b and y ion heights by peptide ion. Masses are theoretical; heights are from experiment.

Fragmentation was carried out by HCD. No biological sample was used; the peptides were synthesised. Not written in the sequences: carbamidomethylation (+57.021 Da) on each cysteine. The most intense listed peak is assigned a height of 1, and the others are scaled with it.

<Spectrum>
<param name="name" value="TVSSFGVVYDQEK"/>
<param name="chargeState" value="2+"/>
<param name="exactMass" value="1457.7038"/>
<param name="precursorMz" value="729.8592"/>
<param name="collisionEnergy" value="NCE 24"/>
<peakList>
<ion mz="147.1128" intensity="0.04" ion="y1"/>
<ion mz="201.1234" intensity="0.69" ion="b2"/>
<ion mz="276.1554" intensity="0.03" ion="y2"/>
<ion mz="288.1554" intensity="0.17" ion="b3"/>
<ion mz="375.1874" intensity="0.06" ion="b4"/>
<ion mz="404.2140" intensity="0.07" ion="y3"/>
<ion mz="440.7242" intensity="0.01" ion="y7++"/>
<ion mz="519.2409" intensity="0.16" ion="y4"/>
<ion mz="522.2559" intensity="0.04" ion="b5"/>
<ion mz="542.7691" intensity="0.07" ion="y9++"/>
<ion mz="579.2773" intensity="0.03" ion="b6"/>
<ion mz="586.2852" intensity="0.01" ion="y10++"/>
<ion mz="629.8011" intensity="0.12" ion="y11++"/>
<ion mz="678.3457" intensity="0.06" ion="b7"/>
<ion mz="679.3353" intensity="0.03" ion="y12++"/>
<ion mz="682.3043" intensity="0.39" ion="y5"/>
<ion mz="777.4141" intensity="0.03" ion="b8"/>
<ion mz="781.3727" intensity="0.62" ion="y6"/>
<ion mz="880.4411" intensity="0.16" ion="y7"/>
<ion mz="937.4625" intensity="0.82" ion="y8"/>
<ion mz="940.4775" intensity="0.01" ion="b9"/>
<ion mz="1055.5044" intensity="0.01" ion="b10"/>
<ion mz="1084.5310" intensity="0.27" ion="y9"/>
<ion mz="1171.5630" intensity="0.22" ion="y10"/>
<ion mz="1183.5630" intensity="0.01" ion="b11"/>
<ion mz="1258.5950" intensity="1.00" ion="y11"/>
<ion mz="1312.6056" intensity="0.01" ion="b12"/>
<ion mz="1357.6635" intensity="0.01" ion="y12"/>
</peakList>
</Spectrum>

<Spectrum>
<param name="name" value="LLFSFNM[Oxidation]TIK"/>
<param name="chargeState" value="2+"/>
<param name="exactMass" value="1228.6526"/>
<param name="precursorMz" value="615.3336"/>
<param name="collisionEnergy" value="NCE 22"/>
<peakList>
<ion mz="147.1128" intensity="0.05" ion="y1"/>
<ion mz="227.1754" intensity="0.56" ion="b2"/>
<ion mz="260.1969" intensity="0.02" ion="y2"/>
<ion mz="361.2445" intensity="0.02" ion="y3"/>
<ion mz="374.2438" intensity="0.12" ion="b3"/>
<ion mz="385.1993" intensity="0.01" ion="y6++"/>
<ion mz="461.2758" intensity="0.05" ion="b4"/>
<ion mz="502.2495" intensity="0.70" ion="y8++"/>
<ion mz="508.2799" intensity="0.03" ion="y4"/>
<ion mz="558.7916" intensity="0.11" ion="y9++"/>
<ion mz="608.3442" intensity="0.02" ion="b5"/>
<ion mz="622.3229" intensity="0.11" ion="y5"/>
<ion mz="722.3872" intensity="0.01" ion="b6"/>
<ion mz="769.3913" intensity="0.17" ion="y6"/>
<ion mz="856.4233" intensity="0.41" ion="y7"/>
<ion mz="869.4226" intensity="0.01" ion="b7"/>
<ion mz="970.4703" intensity="0.01" ion="b8"/>
<ion mz="1003.4918" intensity="1.00" ion="y8"/>
<ion mz="1083.5543" intensity="0.03" ion="b9"/>
<ion mz="1116.5758" intensity="0.03" ion="y9"/>
</peakList>
</Spectrum>

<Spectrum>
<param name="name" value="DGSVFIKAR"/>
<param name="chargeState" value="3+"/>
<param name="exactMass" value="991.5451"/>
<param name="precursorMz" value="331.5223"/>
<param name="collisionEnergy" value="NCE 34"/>
<peakList>
<ion mz="173.0557" intensity="0.09" ion="b2"/>
<ion mz="175.1190" intensity="1.00" ion="y1"/>
<ion mz="187.6292" intensity="0.01" ion="y3++"/>
<ion mz="244.1712" intensity="0.07" ion="y4++"/>
<ion mz="246.1561" intensity="0.29" ion="y2"/>
<ion mz="260.0877" intensity="0.03" ion="b3"/>
<ion mz="317.7054" intensity="0.42" ion="y5++"/>
<ion mz="367.2396" intensity="0.14" ion="y6++"/>
<ion mz="374.2510" intensity="0.62" ion="y3"/>
<ion mz="410.7556" intensity="0.05" ion="y7++"/>
<ion mz="439.2664" intensity="0.08" ion="y8++"/>
<ion mz="487.3351" intensity="0.54" ion="y4"/>
<ion mz="634.4035" intensity="0.64" ion="y5"/>
<ion mz="733.4719" intensity="0.05" ion="y6"/>
</peakList>
</Spectrum>

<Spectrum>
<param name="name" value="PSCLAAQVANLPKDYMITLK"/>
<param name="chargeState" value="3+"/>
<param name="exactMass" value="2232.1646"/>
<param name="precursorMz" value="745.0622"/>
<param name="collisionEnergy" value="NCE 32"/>
<peakList>
<ion mz="147.1128" intensity="0.49" ion="y1"/>
<ion mz="185.0921" intensity="0.42" ion="b2"/>
<ion mz="260.1969" intensity="0.29" ion="y2"/>
<ion mz="345.1227" intensity="0.63" ion="b3"/>
<ion mz="361.2445" intensity="0.41" ion="y3"/>
<ion mz="458.2068" intensity="0.34" ion="b4"/>
<ion mz="474.3286" intensity="0.11" ion="y4"/>
<ion mz="529.2439" intensity="0.26" ion="b5"/>
<ion mz="554.8072" intensity="0.32" ion="y9++"/>
<ion mz="600.2810" intensity="0.20" ion="b6"/>
<ion mz="611.3492" intensity="0.09" ion="y10++"/>
<ion mz="668.3707" intensity="0.19" ion="y11++"/>
<ion mz="703.8892" intensity="0.18" ion="y12++"/>
<ion mz="728.3396" intensity="0.37" ion="b7"/>
<ion mz="753.4235" intensity="0.17" ion="y13++"/>
<ion mz="768.4324" intensity="0.15" ion="y6"/>
<ion mz="817.4528" intensity="0.17" ion="y14++"/>
<ion mz="827.4080" intensity="0.18" ion="b8"/>
<ion mz="852.9713" intensity="0.53" ion="y15++"/>
<ion mz="880.4290" intensity="0.09" ion="b16++"/>
<ion mz="883.4594" intensity="0.17" ion="y7"/>
<ion mz="888.4899" intensity="0.58" ion="y16++"/>
<ion mz="898.4451" intensity="0.11" ion="b9"/>
<ion mz="945.0319" intensity="0.24" ion="y17++"/>
<ion mz="1011.5543" intensity="0.14" ion="y8"/>
<ion mz="1012.4880" intensity="0.18" ion="b10"/>
<ion mz="1025.0472" intensity="0.23" ion="y18++"/>
<ion mz="1068.5632" intensity="0.22" ion="y19++"/>
<ion mz="1108.6071" intensity="1.00" ion="y9"/>
<ion mz="1125.5721" intensity="0.12" ion="b11"/>
<ion mz="1221.6912" intensity="0.12" ion="y10"/>
<ion mz="1335.7341" intensity="0.20" ion="y11"/>
<ion mz="1406.7712" intensity="0.34" ion="y12"/>
<ion mz="1505.8396" intensity="0.09" ion="y13"/>
</peakList>
</Spectrum>

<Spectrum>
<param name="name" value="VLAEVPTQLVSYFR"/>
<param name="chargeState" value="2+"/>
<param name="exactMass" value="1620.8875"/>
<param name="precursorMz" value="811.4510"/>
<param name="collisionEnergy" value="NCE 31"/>
<peakList>
<ion mz="175.1190" intensity="0.10" ion="y1"/>
<ion mz="213.1598" intensity="0.18" ion="b2"/>
<ion mz="284.1969" intensity="0.10" ion="b3"/>
<ion mz="413.2395" intensity="0.31" ion="b4"/>
<ion mz="512.3079" intensity="0.09" ion="b5"/>
<ion mz="555.8007" intensity="0.13" ion="y9++"/>
<ion mz="572.2827" intensity="0.34" ion="y4"/>
<ion mz="671.3511" intensity="0.05" ion="y5"/>
<ion mz="784.4352" intensity="0.07" ion="y6"/>
<ion mz="1110.5942" intensity="1.00" ion="y9"/>
<ion mz="1209.6626" intensity="0.11" ion="y10"/>
<ion mz="1409.7423" intensity="0.08" ion="y12"/>
</peakList>
</Spectrum>

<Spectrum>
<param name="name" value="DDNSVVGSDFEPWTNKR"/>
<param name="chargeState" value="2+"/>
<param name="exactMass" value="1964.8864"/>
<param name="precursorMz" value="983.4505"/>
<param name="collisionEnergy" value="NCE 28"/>
<peakList>
<ion mz="175.1190" intensity="0.10" ion="y1"/>
<ion mz="231.0612" intensity="0.03" ion="b2"/>
<ion mz="303.2139" intensity="0.04" ion="y2"/>
<ion mz="345.1041" intensity="0.13" ion="b3"/>
<ion mz="417.2568" intensity="0.09" ion="y3"/>
<ion mz="432.1361" intensity="0.36" ion="b4"/>
<ion mz="518.3045" intensity="0.09" ion="y4"/>
<ion mz="531.2045" intensity="0.31" ion="b5"/>
<ion mz="539.2775" intensity="0.01" ion="y8++"/>
<ion mz="630.2729" intensity="0.17" ion="b6"/>
<ion mz="640.3069" intensity="0.02" ion="y10++"/>
<ion mz="668.8177" intensity="0.12" ion="y11++"/>
<ion mz="687.2944" intensity="0.03" ion="b7"/>
<ion mz="704.3839" intensity="0.03" ion="y5"/>
<ion mz="718.3519" intensity="0.33" ion="y12++"/>
<ion mz="767.8860" intensity="0.11" ion="y13++"/>
<ion mz="774.3264" intensity="0.03" ion="b8"/>
<ion mz="801.4366" intensity="0.83" ion="y6"/>
<ion mz="811.4021" intensity="0.11" ion="y14++"/>
<ion mz="868.4235" intensity="0.29" ion="y15++"/>
<ion mz="889.3534" intensity="0.04" ion="b9"/>
<ion mz="925.9370" intensity="0.15" ion="y16++"/>
<ion mz="930.4792" intensity="0.17" ion="y7"/>
<ion mz="1036.4218" intensity="0.01" ion="b10"/>
<ion mz="1077.5476" intensity="0.30" ion="y8"/>
<ion mz="1165.4644" intensity="0.06" ion="b11"/>
<ion mz="1192.5746" intensity="0.16" ion="y9"/>
<ion mz="1279.6066" intensity="0.21" ion="y10"/>
<ion mz="1336.6281" intensity="1.00" ion="y11"/>
<ion mz="1435.6964" intensity="0.60" ion="y12"/>
<ion mz="1534.7649" intensity="0.04" ion="y13"/>
<ion mz="1621.7969" intensity="0.02" ion="y14"/>
</peakList>
</Spectrum>

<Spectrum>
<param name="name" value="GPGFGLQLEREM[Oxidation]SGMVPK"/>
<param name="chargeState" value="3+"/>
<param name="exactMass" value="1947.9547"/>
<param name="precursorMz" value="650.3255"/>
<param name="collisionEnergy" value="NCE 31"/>
<peakList>
<ion mz="147.1128" intensity="0.35" ion="y1"/>
<ion mz="155.0815" intensity="0.39" ion="b2"/>
<ion mz="212.1030" intensity="0.34" ion="b3"/>
<ion mz="244.1656" intensity="1.00" ion="y2"/>
<ion mz="343.2340" intensity="0.05" ion="y3"/>
<ion mz="359.1714" intensity="0.06" ion="b4"/>
<ion mz="416.1928" intensity="0.03" ion="b5"/>
<ion mz="525.7571" intensity="0.04" ion="y9++"/>
<ion mz="529.2769" intensity="0.03" ion="b6"/>
<ion mz="590.2784" intensity="0.03" ion="y10++"/>
<ion mz="618.3279" intensity="0.03" ion="y6"/>
<ion mz="646.8205" intensity="0.06" ion="y11++"/>
<ion mz="657.3355" intensity="0.03" ion="b7"/>
<ion mz="710.8498" intensity="0.14" ion="y12++"/>
<ion mz="767.3918" intensity="0.13" ion="y13++"/>
<ion mz="770.4196" intensity="0.06" ion="b8"/>
<ion mz="795.9025" intensity="0.55" ion="y14++"/>
<ion mz="869.4368" intensity="0.17" ion="y15++"/>
<ion mz="897.9475" intensity="0.46" ion="y16++"/>
<ion mz="1055.5632" intensity="0.03" ion="b10"/>
</peakList>
</Spectrum>

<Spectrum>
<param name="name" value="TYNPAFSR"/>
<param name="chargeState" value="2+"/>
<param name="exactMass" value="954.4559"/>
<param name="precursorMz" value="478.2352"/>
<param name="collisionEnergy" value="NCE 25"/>
<peakList>
<ion mz="175.1190" intensity="0.01" ion="y1"/>
<ion mz="262.1510" intensity="0.02" ion="y2"/>
<ion mz="265.1183" intensity="0.44" ion="b2"/>
<ion mz="289.1583" intensity="0.12" ion="y5++"/>
<ion mz="346.1797" intensity="0.18" ion="y6++"/>
<ion mz="379.1612" intensity="0.12" ion="b3"/>
<ion mz="409.2194" intensity="0.04" ion="y3"/>
<ion mz="427.7114" intensity="0.01" ion="y7++"/>
<ion mz="480.2565" intensity="0.06" ion="y4"/>
<ion mz="547.2511" intensity="0.01" ion="b5"/>
<ion mz="577.3093" intensity="1.00" ion="y5"/>
<ion mz="691.3522" intensity="0.99" ion="y6"/>
<ion mz="694.3195" intensity="0.01" ion="b6"/>
<ion mz="854.4155" intensity="0.03" ion="y7"/>
</peakList>
</Spectrum>

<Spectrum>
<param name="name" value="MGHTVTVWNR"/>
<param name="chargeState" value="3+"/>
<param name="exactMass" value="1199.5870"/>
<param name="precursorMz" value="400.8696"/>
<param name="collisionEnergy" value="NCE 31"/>
<peakList>
<ion mz="175.1190" intensity="0.24" ion="y1"/>
<ion mz="238.1242" intensity="0.02" ion="y3++"/>
<ion mz="289.1619" intensity="0.27" ion="y2"/>
<ion mz="326.1281" intensity="0.12" ion="b3"/>
<ion mz="427.1758" intensity="0.11" ion="b4"/>
<ion mz="475.2412" intensity="1.00" ion="y3"/>
<ion mz="526.2442" intensity="0.06" ion="b5"/>
<ion mz="574.3096" intensity="0.25" ion="y4"/>
<ion mz="627.2919" intensity="0.07" ion="b6"/>
<ion mz="675.3573" intensity="0.18" ion="y5"/>
<ion mz="726.3604" intensity="0.01" ion="b7"/>
<ion mz="774.4257" intensity="0.03" ion="y6"/>
<ion mz="875.4734" intensity="0.05" ion="y7"/>
</peakList>
</Spectrum>